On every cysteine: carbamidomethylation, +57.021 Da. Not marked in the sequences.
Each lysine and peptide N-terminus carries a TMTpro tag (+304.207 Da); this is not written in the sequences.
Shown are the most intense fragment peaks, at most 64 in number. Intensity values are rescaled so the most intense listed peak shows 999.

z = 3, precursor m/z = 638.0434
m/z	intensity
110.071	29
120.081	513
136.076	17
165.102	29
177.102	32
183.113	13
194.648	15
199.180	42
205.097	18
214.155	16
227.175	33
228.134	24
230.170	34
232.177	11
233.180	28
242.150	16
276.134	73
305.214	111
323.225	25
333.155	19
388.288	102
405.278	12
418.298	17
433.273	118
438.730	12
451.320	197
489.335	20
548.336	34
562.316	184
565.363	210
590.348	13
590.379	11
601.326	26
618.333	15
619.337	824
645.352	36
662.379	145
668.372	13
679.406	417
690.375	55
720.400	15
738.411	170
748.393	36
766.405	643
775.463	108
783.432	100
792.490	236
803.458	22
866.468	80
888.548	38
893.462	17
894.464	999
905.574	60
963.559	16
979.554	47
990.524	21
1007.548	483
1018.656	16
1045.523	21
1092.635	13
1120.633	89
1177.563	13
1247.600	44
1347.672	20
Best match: QEGFQLLLNNK (99%)
Mods: only the fixed ones; Precursor error: +0.5 ppm; Cleavages seen: 10 of 10; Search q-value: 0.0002; Precursor neutral mass: 1911.108 Da
Fragment matches: 120.081 imm. F; 177.102 internal GF-CO; 199.180 internal LL-CO; 205.097 internal GF; 214.155 internal QL-CO; 227.175 internal LL; 228.134 internal LN; 242.150 internal QL; 276.134 internal FQ; 305.214 intact tag; 333.155 internal GFQ; 405.278 a1; 433.273 b1; 451.320 y1; 548.336 y2-NH3; 562.316 b2; 565.363 y2; 601.326 b3-H2O; 619.337 b3; 662.379 y3-NH3; 679.406 y3; 738.411 a4; 748.393 b4-H2O; 766.405 b4; 775.463 y4-NH3; 792.490 y4; 866.468 a5; 888.548 y5-NH3; 894.464 b5; 905.574 y5; 979.554 a6; 990.524 b6-NH3; 1007.548 b6; 1018.656 y6; 1092.635 a7; 1120.633 b7

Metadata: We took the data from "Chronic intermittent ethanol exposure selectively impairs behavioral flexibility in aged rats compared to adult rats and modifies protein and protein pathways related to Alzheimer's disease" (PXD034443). organism=Rattus norvegicus. Sample details: material: hippocampus; time: aged (70 weeks old at start); tmt mix: ethanol gavage and water gavage rats; fraction: 12. Cleavage enzyme: trypsin. Instrument = Q Exactive HF.